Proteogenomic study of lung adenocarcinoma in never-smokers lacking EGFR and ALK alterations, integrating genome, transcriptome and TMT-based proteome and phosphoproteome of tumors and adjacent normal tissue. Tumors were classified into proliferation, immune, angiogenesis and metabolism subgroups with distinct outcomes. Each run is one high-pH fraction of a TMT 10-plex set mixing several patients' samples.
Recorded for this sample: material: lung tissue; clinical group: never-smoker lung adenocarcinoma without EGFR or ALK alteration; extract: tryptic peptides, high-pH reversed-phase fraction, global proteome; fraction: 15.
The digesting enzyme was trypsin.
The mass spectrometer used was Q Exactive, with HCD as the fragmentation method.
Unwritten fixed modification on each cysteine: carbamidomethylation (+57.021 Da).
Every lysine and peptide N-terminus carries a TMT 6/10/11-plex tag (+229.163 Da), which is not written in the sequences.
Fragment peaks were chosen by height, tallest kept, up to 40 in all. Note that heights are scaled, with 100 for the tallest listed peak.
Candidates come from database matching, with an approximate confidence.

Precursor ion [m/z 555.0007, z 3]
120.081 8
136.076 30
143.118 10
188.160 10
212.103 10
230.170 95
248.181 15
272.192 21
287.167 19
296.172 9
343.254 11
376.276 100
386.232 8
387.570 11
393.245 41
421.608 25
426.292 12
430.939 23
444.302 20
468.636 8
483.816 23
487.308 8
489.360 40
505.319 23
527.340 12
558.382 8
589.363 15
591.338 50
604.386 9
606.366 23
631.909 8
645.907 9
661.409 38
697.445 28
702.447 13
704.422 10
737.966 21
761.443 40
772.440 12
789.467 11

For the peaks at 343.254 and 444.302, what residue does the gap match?
A gap of 101.048 fits threonine (T), residue mass 101.048.

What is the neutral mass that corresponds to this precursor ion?
1661.980 Da, the result of (m/z minus 1.00728) times 3.

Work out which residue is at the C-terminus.
That is lysine (K).

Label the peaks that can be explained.
y_1	376.28
y_2	489.36
y_3	604.39
y_4	661.41
y_5	789.47
b_1	343.25
b_2	444.30
b_3	591.34
b_4	704.42
b_5	761.44
y_5-NH3	772.44
y_5-H2O++	386.23
b_2-H2O	426.29
b_3-CH4SO	527.34
b_5-CH4SO	697.45
cleaved tag	230.17

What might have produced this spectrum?
ITM[+15.9949]LGIQGDLK
Est. probability: 99%

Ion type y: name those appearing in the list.
y1, y2, y3, y4 and y5.

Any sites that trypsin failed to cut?
Missed sites: 0.

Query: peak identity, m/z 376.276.
The signal at m/z 376.276 is annotated y_1: the last residue (K), charge 1+.